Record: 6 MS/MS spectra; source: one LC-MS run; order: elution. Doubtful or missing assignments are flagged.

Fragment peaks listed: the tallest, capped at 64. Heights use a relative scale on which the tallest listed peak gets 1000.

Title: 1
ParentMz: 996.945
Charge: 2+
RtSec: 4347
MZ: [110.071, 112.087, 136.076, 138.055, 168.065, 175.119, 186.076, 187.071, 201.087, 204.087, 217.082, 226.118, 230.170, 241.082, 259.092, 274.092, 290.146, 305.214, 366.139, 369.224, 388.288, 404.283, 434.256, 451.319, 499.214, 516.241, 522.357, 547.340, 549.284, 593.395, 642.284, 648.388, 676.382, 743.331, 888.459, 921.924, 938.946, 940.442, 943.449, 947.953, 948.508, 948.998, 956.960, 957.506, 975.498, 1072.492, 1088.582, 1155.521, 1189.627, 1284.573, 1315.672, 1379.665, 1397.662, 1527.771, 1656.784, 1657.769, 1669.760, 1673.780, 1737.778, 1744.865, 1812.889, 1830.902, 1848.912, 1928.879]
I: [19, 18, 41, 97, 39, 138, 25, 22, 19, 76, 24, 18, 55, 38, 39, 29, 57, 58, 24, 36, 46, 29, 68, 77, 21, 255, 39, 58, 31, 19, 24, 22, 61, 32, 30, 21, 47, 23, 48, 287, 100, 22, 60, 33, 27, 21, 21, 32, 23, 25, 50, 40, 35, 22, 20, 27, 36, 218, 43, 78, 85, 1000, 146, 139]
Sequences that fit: {"[+304.2071]-ELEM[+15.9949]ESLTGS[+79.9663]PEDR": 0.95}
Molecular formula: C72[13C]7H131N18[15N]2O35PS
Calculated mass: 1991.8720 Da
Matched intensity: 30%
Ion assignments: 947.953 is precursor-H3PO4^2; 516.241 is y4; 175.119 is y1; 434.256 is b1; 676.382 is b3; 547.340 is b2; 305.214 is tag ion; 290.146 is y2; 943.449 is y9-H3PO4; 1379.665 is b10-H3PO4; 743.331 is y7-H3PO4; 888.459 is b5-CH4SO; 975.498 is b6-CH4SO; 642.284 is y6-H3PO4; 1189.627 is b8-CH4SO; 648.388 is a3; 1072.492 is y10-H3PO4; 1088.582 is b7-CH4SO; 499.214 is y4-NH3; 112.087 is immonium R-NH3

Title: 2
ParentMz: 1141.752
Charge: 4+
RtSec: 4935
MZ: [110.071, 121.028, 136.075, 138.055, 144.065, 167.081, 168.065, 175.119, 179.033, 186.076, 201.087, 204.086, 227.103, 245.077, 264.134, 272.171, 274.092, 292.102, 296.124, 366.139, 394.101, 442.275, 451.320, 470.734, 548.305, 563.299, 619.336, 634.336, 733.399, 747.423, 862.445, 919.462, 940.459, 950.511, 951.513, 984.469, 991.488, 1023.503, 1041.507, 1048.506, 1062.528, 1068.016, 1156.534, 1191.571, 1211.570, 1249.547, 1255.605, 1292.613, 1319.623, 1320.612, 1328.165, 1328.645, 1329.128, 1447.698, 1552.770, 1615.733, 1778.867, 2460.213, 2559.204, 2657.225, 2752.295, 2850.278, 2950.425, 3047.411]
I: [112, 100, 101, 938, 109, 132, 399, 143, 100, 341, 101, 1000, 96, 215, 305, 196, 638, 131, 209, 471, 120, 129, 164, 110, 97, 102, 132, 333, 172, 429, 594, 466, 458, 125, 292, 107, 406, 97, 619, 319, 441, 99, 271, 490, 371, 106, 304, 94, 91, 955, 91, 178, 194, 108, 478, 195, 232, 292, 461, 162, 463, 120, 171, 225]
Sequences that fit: {"[+304.2071]-EEALDEAEEPES[+79.9663]PPPPPRS[+79.9663]PS[+79.9663]PEPTVVDTPSHASQSAR": 0.85}
Molecular formula: C178[13C]7H291N48[15N]2O78P3
Calculated mass: 4562.9730 Da
Matched intensity: 44%
Ion assignments: 1320.612 is b9; 1041.507 is y10; 862.445 is b5; 1191.571 is b8; 1552.770 is y15; 2559.204 is y24-H3PO4; 940.459 is y9; 1062.528 is b7; 747.423 is b4; 991.488 is b6; 634.336 is b3; 1255.605 is y12; 1156.534 is y11; 1778.867 is y17; 245.077 is internal DE; 1615.733 is b12-H3PO4; 175.119 is y1; 394.101 is internal PES[+79.9663]; 110.071 is immonium H; 470.734 is y9^2; 563.299 is b2; 201.087 is internal EA; 1023.503 is y10-H2O; 227.103 is internal EP; 1292.613 is a9

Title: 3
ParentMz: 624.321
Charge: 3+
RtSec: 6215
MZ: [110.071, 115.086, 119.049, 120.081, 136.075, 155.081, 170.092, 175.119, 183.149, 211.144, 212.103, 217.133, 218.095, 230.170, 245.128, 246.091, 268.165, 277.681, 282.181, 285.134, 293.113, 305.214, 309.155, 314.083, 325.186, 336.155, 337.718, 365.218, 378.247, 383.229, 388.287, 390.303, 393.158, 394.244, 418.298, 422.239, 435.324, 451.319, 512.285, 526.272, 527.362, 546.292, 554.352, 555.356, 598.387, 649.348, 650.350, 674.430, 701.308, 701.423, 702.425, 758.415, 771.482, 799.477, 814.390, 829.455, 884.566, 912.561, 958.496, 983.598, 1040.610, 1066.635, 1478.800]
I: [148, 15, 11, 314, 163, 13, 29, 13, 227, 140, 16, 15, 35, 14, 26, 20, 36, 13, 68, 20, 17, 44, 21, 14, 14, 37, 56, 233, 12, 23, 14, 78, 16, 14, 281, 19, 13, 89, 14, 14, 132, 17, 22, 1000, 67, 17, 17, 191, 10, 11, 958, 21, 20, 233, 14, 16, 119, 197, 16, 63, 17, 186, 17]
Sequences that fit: {"NMFPPNLVEAC[+57.0215]FK[+304.2071]": 0.90}
Molecular formula: C79[13C]7H132N18[15N]2O22S2
Calculated mass: 1869.9442 Da
Matched intensity: 12%
Ion assignments: 120.081 is immonium F; 451.319 is y1; 598.387 is y2; 305.214 is tag ion; 218.095 is a2; 758.415 is y3; 246.091 is b2; 1478.800 is y10; 958.496 is y5; 393.158 is b3; 829.455 is y4; 814.390 is b7; 701.308 is b6

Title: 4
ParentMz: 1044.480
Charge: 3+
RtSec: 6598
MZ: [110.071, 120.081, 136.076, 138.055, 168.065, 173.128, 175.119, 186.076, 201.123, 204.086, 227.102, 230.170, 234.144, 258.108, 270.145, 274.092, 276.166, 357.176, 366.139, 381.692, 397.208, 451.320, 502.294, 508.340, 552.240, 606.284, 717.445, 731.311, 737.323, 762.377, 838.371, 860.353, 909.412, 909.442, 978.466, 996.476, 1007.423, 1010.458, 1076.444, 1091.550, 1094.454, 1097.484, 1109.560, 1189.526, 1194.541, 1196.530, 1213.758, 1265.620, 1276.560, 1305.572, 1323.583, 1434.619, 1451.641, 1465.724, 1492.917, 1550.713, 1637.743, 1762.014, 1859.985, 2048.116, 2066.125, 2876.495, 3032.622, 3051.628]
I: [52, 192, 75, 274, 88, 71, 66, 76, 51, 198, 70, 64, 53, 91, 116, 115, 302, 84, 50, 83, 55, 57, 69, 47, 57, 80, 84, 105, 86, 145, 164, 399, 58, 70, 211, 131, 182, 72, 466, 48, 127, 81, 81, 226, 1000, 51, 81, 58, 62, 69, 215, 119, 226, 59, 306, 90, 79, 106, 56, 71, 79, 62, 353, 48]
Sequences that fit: {"[+304.2071]-S[+79.9663]QMEFSISSLSVQEPSTATMTNDTR": 0.99}
Molecular formula: C120[13C]7H209N32[15N]2O51PS2
Calculated mass: 3130.4161 Da
Matched intensity: 63%
Ion assignments: 1194.541 is y11; 1076.444 is b6-H2O; 860.353 is b4; 276.166 is y2; 1451.641 is y13; 1189.526 is b7-H2O; 1323.583 is y12; 120.081 is immonium F; 1007.423 is b5; 838.371 is y7; 762.377 is b4-H3PO4; 996.476 is b6-H3PO4; 1094.454 is b6; 1434.619 is y13-NH3; 731.311 is b3; 258.108 is internal QE; 1550.713 is y14; 737.323 is y6; 357.176 is internal VQE; 1109.560 is b7-H3PO4; 1097.484 is y10; 606.284 is y5; 1637.743 is y15; 1010.458 is y9; 173.128 is internal SI-CO; 909.442 is b5-H3PO4; 227.102 is internal EP; 1305.572 is y12-H2O; 502.294 is b2-H3PO4; 175.119 is y1; 1276.560 is b8-H2O; 909.412 is y8; 201.123 is internal SI

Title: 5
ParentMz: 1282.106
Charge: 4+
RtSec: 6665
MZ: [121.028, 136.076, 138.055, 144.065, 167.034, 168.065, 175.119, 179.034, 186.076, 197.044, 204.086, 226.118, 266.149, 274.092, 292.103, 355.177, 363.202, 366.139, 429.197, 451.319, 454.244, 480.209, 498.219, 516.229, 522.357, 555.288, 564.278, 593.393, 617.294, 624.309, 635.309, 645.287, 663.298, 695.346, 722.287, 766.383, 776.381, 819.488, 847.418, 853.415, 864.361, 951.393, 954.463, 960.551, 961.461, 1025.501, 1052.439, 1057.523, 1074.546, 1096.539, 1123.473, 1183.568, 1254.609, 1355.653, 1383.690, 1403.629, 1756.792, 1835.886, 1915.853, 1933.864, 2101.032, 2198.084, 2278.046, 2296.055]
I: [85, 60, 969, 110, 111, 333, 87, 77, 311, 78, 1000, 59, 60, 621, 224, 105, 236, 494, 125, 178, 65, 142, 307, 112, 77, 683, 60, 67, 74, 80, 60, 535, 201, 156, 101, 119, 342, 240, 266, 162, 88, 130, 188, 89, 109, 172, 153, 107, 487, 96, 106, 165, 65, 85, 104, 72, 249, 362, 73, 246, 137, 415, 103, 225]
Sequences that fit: {"[+304.2071]-AAC[+57.0215]HGRC[+57.0215]IPDYWYETSFWLLWAN[+0.9840]SAVNPVLYPLC[+57.0215]HYSFR": 0.15, "[+304.2071]-AAC[+57.0215]HGRC[+57.0215]IPDYWYETSFWLLWANSAVNPVLYPLC[+57.0215]HYSFR selected as M+1": 0.10, "[+304.2071]-AAC[+57.0215]HGRC[+57.0215]IPDYWYETSFWLLWANSAVN[+0.9840]PVLYPLC[+57.0215]HYSFR": 0.10}
Ion assignments for the first candidate: 776.381 is y12^2; 355.177 is y5^2; 2278.046 is y19-NH3; 175.119 is y1; 1355.653 is y10; 136.076 is immonium Y

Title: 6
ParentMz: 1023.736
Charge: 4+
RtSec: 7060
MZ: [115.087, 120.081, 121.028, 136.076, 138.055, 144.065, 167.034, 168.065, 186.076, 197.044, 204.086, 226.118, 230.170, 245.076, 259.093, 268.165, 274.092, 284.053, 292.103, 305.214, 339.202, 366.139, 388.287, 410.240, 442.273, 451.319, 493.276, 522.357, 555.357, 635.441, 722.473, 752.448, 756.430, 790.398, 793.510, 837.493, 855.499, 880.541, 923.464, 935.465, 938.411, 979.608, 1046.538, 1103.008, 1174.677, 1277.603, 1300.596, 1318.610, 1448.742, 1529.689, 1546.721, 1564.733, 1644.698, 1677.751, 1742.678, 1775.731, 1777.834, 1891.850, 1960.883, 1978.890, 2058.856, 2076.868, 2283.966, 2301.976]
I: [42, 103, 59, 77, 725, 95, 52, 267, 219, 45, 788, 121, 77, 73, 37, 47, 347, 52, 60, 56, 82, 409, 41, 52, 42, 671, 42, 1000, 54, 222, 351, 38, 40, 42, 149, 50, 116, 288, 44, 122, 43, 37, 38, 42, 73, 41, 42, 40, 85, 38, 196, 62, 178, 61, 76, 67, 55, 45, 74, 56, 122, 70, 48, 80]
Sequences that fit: {"[+304.2071]-HLSNVS[+79.9663]S[+79.9663]TGS[+79.9663]IDMVDSPQLATLADEVSASLAK[+304.2071]": 0.30, "[+304.2071]-HLSNVS[+79.9663]S[+79.9663]T[+79.9663]GSIDMVDSPQLATLADEVSASLAK[+304.2071]": 0.10, "[+304.2071]-HLSNVS[+79.9663]ST[+79.9663]GS[+79.9663]IDMVDSPQLATLADEVSASLAK[+304.2071]": 0.10, "[+304.2071]-HLSNVS[+79.9663]S[+79.9663]TGSIDMVDS[+79.9663]PQLATLADEVSASLAK[+304.2071]": 0.10}
Ion assignments for the first candidate: 522.357 is y2; 451.319 is y1; 722.473 is y4; 880.541 is y6; 635.441 is y3; 1644.698 is b12-H3PO4; 793.510 is y5; 855.499 is b5; 339.202 is internal PQL; 2301.976 is b18-H3PO4; 1742.678 is b12; 2076.868 is b16-H3PO4; 1775.731 is b13-H3PO4; 305.214 is tag ion; 555.357 is b2; 410.240 is internal PQLA; 837.493 is b5-H2O; 442.273 is b1; 756.430 is b4; 979.608 is y7

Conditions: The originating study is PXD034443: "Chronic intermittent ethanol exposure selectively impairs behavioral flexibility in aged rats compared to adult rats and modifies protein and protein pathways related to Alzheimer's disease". This one is from Rattus norvegicus. The sample: material: hippocampus; time: young adult (8 weeks old at start); extract: phosphopeptide enrichment; tmt mix: ethanol gavage and water gavage rats; fraction: 3. The proteins underwent trypsin digestion. Mass spectrometer used: Q Exactive HF.